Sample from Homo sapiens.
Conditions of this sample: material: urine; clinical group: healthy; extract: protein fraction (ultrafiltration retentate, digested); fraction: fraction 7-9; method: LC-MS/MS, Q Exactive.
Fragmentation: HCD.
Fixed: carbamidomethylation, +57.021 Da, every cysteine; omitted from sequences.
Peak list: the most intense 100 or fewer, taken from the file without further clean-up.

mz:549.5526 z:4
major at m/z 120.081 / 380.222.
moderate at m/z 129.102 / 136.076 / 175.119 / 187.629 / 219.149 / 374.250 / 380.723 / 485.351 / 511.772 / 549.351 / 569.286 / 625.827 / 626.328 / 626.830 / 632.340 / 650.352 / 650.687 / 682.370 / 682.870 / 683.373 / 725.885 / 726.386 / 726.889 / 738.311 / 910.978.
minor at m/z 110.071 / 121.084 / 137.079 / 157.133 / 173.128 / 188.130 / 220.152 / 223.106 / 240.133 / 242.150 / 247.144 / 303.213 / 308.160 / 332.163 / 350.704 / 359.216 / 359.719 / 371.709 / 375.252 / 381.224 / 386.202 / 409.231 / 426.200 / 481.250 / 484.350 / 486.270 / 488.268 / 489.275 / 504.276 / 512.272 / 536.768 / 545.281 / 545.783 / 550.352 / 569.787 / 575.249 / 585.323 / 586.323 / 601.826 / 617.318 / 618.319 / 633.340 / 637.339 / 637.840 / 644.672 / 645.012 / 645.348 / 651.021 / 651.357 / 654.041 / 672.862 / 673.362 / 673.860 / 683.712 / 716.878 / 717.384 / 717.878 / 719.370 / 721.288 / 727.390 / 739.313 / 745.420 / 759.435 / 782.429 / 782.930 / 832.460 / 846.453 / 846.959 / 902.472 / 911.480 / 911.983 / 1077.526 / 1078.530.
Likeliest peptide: FVKEQLSLLDRFTEDAKR
P(correct): 0.99
Chemical formula: C98H159N27O30
Theoretical neutral mass: 2194.1746 Da
Intensity explained: 60%
Cleavages seen: 14 of 17
From protein: Alpha-1-antichymotrypsin (SERPINA3, P01011)
Protein positions: 142-159
Organism: Homo sapiens
Neutral mass: 2194.181 Da
Peak assignments: 120.081 = F immonium, 121.084 = F immonium isotope, 175.119 = y1, 187.629 = y3++, 188.130 = y3++ isotope, 219.149 = a2, 220.152 = a2 isotope, 242.150 = internal-QL, 247.144 = b2, 303.213 = y2, 308.160 = b5-NH3++, 374.250 = y3, 375.252 = y3 isotope, 386.202 = internal-KEQ, 486.270 = b4-H2O, 489.275 = y4, 504.276 = b4, 511.772 = y8++, 512.272 = y8++ isotope, 569.286 = y9++, 569.787 = y9++ isotope, 617.318 = y10-NH3++, 625.827 = y10++, 626.328 = y10++ isotope, 626.830 = y10++ 2nd isotope, 632.340 = b5, 633.340 = b5 isotope, 650.352 = y16+++, 650.687 = y16+++ isotope, 651.021 = y16+++ 2nd isotope, 651.357 = y16+++ 3rd isotope, 673.362 = y11-H2O++, 673.860 = y11-H2O++ isotope, 682.370 = y11++, 682.870 = y11++ isotope, 683.373 = y11++ 2nd isotope, 716.878 = y12-H2O++, 717.384 = y12-H2O++ isotope, 719.370 = y6, 725.885 = y12++, 726.386 = y12++ isotope, 726.889 = y12++ 2nd isotope, 727.390 = y12++ 3rd isotope, 745.420 = b6, 782.429 = y13++, 782.930 = y13++ isotope, 832.460 = b7, 846.453 = y14++, 846.959 = y14++ isotope, 902.472 = b15-H2O++, 910.978 = y15++, 911.480 = y15++ isotope, 911.983 = y15++ 2nd isotope